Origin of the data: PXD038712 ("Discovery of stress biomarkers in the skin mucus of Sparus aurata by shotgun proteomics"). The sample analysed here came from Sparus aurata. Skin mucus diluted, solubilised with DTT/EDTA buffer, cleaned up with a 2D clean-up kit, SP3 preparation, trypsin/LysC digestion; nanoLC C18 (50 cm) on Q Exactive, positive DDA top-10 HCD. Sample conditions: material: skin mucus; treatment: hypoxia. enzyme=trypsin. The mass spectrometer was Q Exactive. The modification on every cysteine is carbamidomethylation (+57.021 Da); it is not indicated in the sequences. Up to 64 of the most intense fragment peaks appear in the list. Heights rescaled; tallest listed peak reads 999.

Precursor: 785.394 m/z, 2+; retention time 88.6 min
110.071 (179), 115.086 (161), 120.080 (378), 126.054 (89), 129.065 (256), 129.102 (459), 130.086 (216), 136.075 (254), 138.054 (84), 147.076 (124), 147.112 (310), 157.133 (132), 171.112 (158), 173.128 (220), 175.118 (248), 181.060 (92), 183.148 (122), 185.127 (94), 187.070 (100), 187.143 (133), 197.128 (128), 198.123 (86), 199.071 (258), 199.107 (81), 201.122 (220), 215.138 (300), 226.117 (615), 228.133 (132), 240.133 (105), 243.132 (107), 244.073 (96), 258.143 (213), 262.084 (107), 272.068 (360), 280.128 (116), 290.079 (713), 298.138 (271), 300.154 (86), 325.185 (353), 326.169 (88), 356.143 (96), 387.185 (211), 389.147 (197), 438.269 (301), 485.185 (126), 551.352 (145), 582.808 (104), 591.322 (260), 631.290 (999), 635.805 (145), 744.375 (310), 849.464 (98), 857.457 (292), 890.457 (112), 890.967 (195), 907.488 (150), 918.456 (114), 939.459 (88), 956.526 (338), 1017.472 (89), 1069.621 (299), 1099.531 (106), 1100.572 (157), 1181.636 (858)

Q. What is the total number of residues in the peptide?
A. Its length is 13 residues.

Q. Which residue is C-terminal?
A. K, that is, lysine.

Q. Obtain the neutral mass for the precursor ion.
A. In daltons, 1568.773, from (m/z − 1.00728) × 2.

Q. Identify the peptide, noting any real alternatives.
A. ECVPQVLLPEEEK [99%]

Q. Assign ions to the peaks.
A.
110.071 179 ?
115.086 161 ?
120.080 378 ?
126.054 89 ?
129.065 256 ?
129.102 459 y1-H2O
130.086 216 y1-NH3
136.075 254 ?
138.054 84 ?
147.076 124 ?
147.112 310 y1
157.133 132 ?
171.112 158 ?
173.128 220 ?
175.118 248 ?
181.060 92 ?
183.148 122 ?
185.127 94 ?
187.070 100 ?
187.143 133 ?
197.128 128 ?
198.123 86 ?
199.071 258 ?
199.107 81 ?
201.122 220 ?
215.138 300 ?
226.117 615 ?
228.133 132 ?
240.133 105 ?
243.132 107 ?
244.073 96 ?
258.143 213 y2-H2O
262.084 107 a2
272.068 360 b2-H2O
280.128 116 ?
290.079 713 b2
298.138 271 ?
300.154 86 ?
325.185 353 internal VPQ
326.169 88 ?
356.143 96 internal PEE
387.185 211 y3-H2O
389.147 197 b3
438.269 301 internal PQVL
485.185 126 internal PEEE
551.352 145 internal PQVLL
582.808 104 y10-NH3++
591.322 260 y10++
631.290 999 y5
635.805 145 ?
744.375 310 y6
849.464 98 ?
857.457 292 y7
890.457 112 ?
890.967 195 ?
907.488 150 ?
918.456 114 ?
939.459 88 ?
956.526 338 y8
1017.472 89 ?
1069.621 299 ?
1099.531 106 ?
1100.572 157 ?
1181.636 858 y10

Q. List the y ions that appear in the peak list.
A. y1, y5, y6, y7, y8 and y10.